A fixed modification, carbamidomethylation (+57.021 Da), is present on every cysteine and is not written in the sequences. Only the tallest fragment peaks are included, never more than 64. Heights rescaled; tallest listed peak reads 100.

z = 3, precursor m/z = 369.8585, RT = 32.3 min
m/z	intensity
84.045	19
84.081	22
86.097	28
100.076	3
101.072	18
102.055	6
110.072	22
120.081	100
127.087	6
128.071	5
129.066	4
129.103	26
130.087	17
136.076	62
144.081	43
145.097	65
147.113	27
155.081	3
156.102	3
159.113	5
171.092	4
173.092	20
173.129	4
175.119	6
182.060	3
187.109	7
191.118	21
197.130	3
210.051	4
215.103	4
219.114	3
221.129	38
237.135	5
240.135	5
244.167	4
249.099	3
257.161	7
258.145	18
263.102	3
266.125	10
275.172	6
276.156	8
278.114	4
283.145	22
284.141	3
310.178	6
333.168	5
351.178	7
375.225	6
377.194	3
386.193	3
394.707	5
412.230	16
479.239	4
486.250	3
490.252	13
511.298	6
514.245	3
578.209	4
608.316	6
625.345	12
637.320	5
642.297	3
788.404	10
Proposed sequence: TAFYNVHQK
Est. probability: 0.99
Modified residues: none
Chemical formula: C51H74N14O14
Error: +2.5 ppm
Share of listed intensity explained: 67%
Bonds covered: 7 of 8
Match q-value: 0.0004
Protein match: Small ribosomal subunit protein uS15m (mrps-15, Q9NAP9)
Location: 19-27
Precursor neutral mass: 1106.554 Da
Stretches of unproven order: T1-A2
Matched peaks: {"84.05": "imm. Q-NH3", "84.08": "imm. K-NH3", "101.07": "imm. Q", "110.07": "imm. H", "120.08": "imm. F", "129.10": "y1-H2O", "130.09": "y1-NH3", "136.08": "imm. Y", "145.10": "a2", "147.11": "y1", "155.08": "b2-H2O", "173.09": "b2", "191.12": "int AF-CO", "219.11": "int AF", "237.14": "int VH", "257.16": "y2-H2O", "258.15": "y2-NH3", "266.13": "int HQ", "275.17": "y2", "278.11": "int YN", "351.18": "int NVH", "386.19": "y6-NH3^2", "394.71": "y6^2", "412.23": "y3", "479.24": "int NVHQ", "511.30": "y4", "514.25": "int YNVH", "608.32": "y5-NH3", "625.35": "y5", "788.40": "y6"}

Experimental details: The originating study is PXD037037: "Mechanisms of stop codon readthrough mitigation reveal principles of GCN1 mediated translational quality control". The study's record names Caenorhabditis elegans and Homo sapiens. Enzyme: trypsin. The fragmentation method was HCD, and the measurements were made on Q Exactive HF.